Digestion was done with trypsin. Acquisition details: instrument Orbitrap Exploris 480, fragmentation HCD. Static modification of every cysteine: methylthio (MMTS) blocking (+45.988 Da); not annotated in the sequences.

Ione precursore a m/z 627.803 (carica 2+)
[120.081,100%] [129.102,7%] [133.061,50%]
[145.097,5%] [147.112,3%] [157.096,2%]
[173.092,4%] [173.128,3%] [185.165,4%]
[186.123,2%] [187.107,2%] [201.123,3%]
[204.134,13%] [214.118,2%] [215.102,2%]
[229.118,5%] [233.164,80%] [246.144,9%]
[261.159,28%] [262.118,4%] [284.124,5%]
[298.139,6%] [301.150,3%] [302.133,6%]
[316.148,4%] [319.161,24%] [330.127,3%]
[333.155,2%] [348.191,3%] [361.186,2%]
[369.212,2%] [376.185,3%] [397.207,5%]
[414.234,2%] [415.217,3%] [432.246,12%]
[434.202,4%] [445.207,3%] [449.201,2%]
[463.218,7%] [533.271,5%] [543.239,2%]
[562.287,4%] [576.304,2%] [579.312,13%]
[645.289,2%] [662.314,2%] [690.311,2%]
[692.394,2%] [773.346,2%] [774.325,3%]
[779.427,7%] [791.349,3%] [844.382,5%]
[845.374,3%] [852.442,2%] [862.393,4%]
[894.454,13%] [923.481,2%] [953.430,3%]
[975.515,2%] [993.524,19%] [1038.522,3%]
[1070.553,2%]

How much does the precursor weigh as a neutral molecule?
It is 1253.591 Da, since (m/z − 1.00728) × 2 gives that value.

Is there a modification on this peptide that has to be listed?
No, there is none to report.

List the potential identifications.
TAFNVEEAFIN
Probability: 99%
Also possible: none

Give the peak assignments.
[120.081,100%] [imm. F] [129.102,7%] [unknown] [133.061,50%] [y1]
[145.097,5%] [a2] [147.112,3%] [unknown] [157.096,2%] [unknown]
[173.092,4%] [b2] [173.128,3%] [unknown] [185.165,4%] [unknown]
[186.123,2%] [unknown] [187.107,2%] [unknown] [201.123,3%] [unknown]
[204.134,13%] [unknown] [214.118,2%] [unknown] [215.102,2%] [unknown]
[229.118,5%] [y2-NH3] [233.164,80%] [unknown] [246.144,9%] [y2]
[261.159,28%] [unknown] [262.118,4%] [unknown] [284.124,5%] [unknown]
[298.139,6%] [unknown] [301.150,3%] [unknown] [302.133,6%] [unknown]
[316.148,4%] [unknown] [319.161,24%] [unknown] [330.127,3%] [internal EEA]
[333.155,2%] [internal AFN] [348.191,3%] [unknown] [361.186,2%] [internal FNV]
[369.212,2%] [unknown] [376.185,3%] [y3-NH3] [397.207,5%] [unknown]
[414.234,2%] [unknown] [415.217,3%] [unknown] [432.246,12%] [unknown]
[434.202,4%] [b4] [445.207,3%] [unknown] [449.201,2%] [unknown]
[463.218,7%] [unknown] [533.271,5%] [b5] [543.239,2%] [unknown]
[562.287,4%] [unknown] [576.304,2%] [unknown] [579.312,13%] [unknown]
[645.289,2%] [b6-NH3] [662.314,2%] [b6] [690.311,2%] [unknown]
[692.394,2%] [unknown] [773.346,2%] [b7-H2O] [774.325,3%] [b7-NH3]
[779.427,7%] [unknown] [791.349,3%] [b7] [844.382,5%] [b8-H2O]
[845.374,3%] [b8-NH3] [852.442,2%] [unknown] [862.393,4%] [b8]
[894.454,13%] [unknown] [923.481,2%] [unknown] [953.430,3%] [unknown]
[975.515,2%] [unknown] [993.524,19%] [unknown] [1038.522,3%] [unknown]
[1070.553,2%] [unknown]

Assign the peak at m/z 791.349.
The ion b7 gives the peak at m/z 791.349; it corresponds to the first 7 residues (TAFNVEE), charge 1+.